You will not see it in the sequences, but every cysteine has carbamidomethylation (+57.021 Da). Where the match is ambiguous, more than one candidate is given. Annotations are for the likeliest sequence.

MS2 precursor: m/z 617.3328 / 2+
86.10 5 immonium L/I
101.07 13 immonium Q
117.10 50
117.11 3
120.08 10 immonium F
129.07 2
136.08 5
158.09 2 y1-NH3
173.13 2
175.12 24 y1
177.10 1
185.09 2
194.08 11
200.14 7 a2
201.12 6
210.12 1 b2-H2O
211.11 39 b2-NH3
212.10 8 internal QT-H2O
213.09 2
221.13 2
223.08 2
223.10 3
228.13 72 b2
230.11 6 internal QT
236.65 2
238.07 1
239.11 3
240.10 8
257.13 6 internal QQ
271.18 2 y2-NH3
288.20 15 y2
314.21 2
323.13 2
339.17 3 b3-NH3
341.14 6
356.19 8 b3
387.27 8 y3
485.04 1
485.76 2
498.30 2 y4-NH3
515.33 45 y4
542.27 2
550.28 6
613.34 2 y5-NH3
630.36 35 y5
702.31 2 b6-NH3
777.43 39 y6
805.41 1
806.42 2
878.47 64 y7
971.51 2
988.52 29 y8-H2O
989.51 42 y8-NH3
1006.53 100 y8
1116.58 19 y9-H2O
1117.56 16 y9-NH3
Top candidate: VQQTFDQVLR
Reliability: 0.99
Modifications: none
Formula: C54H88N16O17
Matched intensity: 83%
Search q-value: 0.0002

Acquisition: This one is from Verticillium dahliae JR2. Sample details: strain: JR2; material: mycelium; medium: simulated xylem medium; time: 2 days; extract: GFP pull-down eluate. Proteins were cut into peptides with trypsin. Spectra were acquired on Q Exactive HF. Charge deconvolution was applied to those fragments whose charge was readable.